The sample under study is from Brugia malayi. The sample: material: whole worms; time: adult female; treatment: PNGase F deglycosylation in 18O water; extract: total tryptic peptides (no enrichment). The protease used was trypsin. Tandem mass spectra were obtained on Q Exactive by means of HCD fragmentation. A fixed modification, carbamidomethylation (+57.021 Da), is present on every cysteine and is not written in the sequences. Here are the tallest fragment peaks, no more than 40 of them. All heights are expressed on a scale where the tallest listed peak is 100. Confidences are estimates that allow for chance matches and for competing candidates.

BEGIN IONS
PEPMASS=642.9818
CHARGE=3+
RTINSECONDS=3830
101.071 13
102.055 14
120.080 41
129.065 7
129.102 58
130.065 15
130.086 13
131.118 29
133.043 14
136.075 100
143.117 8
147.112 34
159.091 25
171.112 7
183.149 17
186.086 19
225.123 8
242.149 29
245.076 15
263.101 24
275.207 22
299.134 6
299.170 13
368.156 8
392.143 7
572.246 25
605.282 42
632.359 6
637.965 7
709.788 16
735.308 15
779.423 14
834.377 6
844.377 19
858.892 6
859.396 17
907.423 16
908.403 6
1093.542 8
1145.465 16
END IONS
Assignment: LPSNCYVGQEFDEIKK
Match confidence: secure
Mods: only the fixed ones
Formula: C85H131N21O28S
Error: +2.2 ppm
Explained intensity: 70%
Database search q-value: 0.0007
Protein's organism: Brugia malayi
Precursor neutral mass: 1925.924 Da
Order not shown by the fragments: S3-C5, G8-E10, D12-I14
Assigned peaks: immonium Q = 101.07, immonium E = 102.06, immonium F = 120.08, y1-H2O = 129.10, y1-NH3 = 130.09, immonium C(cam) = 133.04, immonium Y = 136.08, y1 = 147.11, a2 = 183.15, internal-GQ = 186.09, internal-DE = 245.08, internal-FD = 263.10, y2 = 275.21, internal-PSN = 299.13, internal-EFD = 392.14, b5 = 572.25, y15+++ = 605.28, y5 = 632.36, b6 = 735.31, y6 = 779.42, b7 = 834.38, y14++ = 858.89, y15++ = 907.42, y9 = 1093.54